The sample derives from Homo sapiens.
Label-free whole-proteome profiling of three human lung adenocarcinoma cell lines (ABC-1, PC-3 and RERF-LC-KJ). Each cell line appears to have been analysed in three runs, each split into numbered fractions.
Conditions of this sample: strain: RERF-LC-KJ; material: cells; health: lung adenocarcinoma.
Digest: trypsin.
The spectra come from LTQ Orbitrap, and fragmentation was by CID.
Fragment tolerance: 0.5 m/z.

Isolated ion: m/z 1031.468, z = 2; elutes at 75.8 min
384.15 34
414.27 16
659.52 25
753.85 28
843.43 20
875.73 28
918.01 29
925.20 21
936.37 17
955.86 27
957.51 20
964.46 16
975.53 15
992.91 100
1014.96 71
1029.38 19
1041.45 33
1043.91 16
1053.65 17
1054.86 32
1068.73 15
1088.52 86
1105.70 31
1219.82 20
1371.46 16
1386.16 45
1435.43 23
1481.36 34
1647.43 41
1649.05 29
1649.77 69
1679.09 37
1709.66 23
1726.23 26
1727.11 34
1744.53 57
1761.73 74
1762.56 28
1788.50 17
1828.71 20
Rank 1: NPDGTMNLMNWEC[+71.0371]AIPGK [probable]
Protein: SUMO-conjugating enzyme UBC9 (UBE2I, P63279) | Location: 31-48 | Taxon: Homo sapiens
Labelled peaks: 1088.52 (y9 or b10), 1761.73 (b15), 1679.09 (y14), 384.15 (b4), 1762.56 (b15 isotope), 659.52 (y6), 843.43 (b8), 957.51 (y8-NH3 or b9-NH3), 1219.82 (y10), 414.27 (y4)